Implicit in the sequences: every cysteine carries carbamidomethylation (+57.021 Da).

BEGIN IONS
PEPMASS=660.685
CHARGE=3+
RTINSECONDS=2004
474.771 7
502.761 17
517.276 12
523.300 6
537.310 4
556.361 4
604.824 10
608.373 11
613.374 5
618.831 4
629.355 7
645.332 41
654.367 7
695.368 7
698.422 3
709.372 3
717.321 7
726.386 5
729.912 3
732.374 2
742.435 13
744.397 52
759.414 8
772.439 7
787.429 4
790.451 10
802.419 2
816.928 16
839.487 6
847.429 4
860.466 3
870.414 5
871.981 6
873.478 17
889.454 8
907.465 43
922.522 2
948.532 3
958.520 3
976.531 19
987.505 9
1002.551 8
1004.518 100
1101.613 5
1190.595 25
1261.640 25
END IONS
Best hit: SFIDKKAWPYVQNDLR
ID confidence: 99%
Lower-ranked matches: n/a
Modifications: none
Elemental formula: C92H138N24O25
Calculated monoisotopic mass: 1979.0265 Da
Bonds covered: 11 of 15
Precursor neutral mass: 1979.033 Da
Fragment ions:
517.276	y4
645.332	y5
744.397	y6
907.465	y7
1004.518	y8
502.761	y8 2+
1190.595	y9
1261.640	y10
695.368	y11 2+
759.414	y12 2+
816.928	y13 2+
873.478	y14 2+
790.451	b7
976.531	b8
618.831	b10 2+
732.374	b12 2+
726.386	y6-H2O
889.454	y7-H2O
987.505	y8-NH3
772.439	b7-H2O
958.520	b8-H2O
948.532	a8
717.321	int. PYVQND

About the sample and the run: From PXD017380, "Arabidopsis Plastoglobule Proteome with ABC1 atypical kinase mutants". Biological source: Arabidopsis thaliana. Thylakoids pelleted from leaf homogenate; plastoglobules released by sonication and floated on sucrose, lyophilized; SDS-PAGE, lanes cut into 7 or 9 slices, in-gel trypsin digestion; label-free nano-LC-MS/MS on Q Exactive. Experimental condition: strain: Col-0; time: 2.5 weeks growth; medium: soil, 16 hour photoperiod. Protein digestion was performed with trypsin. Measurements were performed with Q Exactive as the instrument.